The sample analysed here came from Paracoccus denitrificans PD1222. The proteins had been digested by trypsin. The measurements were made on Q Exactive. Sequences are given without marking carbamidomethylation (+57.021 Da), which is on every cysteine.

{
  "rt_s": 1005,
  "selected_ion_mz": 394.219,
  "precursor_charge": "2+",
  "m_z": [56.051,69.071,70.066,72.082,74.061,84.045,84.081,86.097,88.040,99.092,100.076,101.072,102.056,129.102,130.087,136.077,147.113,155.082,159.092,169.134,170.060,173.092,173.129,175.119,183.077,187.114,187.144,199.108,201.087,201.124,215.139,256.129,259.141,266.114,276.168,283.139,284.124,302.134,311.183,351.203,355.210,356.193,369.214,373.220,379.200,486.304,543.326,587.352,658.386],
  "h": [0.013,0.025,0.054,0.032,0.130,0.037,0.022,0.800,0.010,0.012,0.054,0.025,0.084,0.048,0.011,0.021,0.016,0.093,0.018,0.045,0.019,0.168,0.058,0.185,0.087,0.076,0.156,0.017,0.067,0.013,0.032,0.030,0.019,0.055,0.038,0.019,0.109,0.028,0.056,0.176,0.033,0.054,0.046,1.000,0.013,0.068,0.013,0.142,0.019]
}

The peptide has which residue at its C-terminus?
Arginine, i.e. R.

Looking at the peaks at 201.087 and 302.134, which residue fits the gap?
The gap is 101.047, which matches threonine (T), residue mass 101.048.

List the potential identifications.
EATIPTR (99%)

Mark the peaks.
mz,ion
70.066,P immonium
74.061,T immonium
84.045,E-H2O immonium
86.097,L/I immonium
102.056,a1
173.092,a2
175.119,y1
183.077,b2-H2O
187.144,internal-TI-CO
199.108,internal-PT
201.087,b2
215.139,internal-TI
259.141,y2-NH3
276.168,y2
284.124,b3-H2O
302.134,b3
355.210,y3-H2O
356.193,y3-NH3
373.220,y3
486.304,y4
587.352,y5
658.386,y6

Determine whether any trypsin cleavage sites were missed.
It has none.

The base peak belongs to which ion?
The peak at m/z 373.220 belongs to y3, i.e. the last 3 residues (PTR), charge 1+.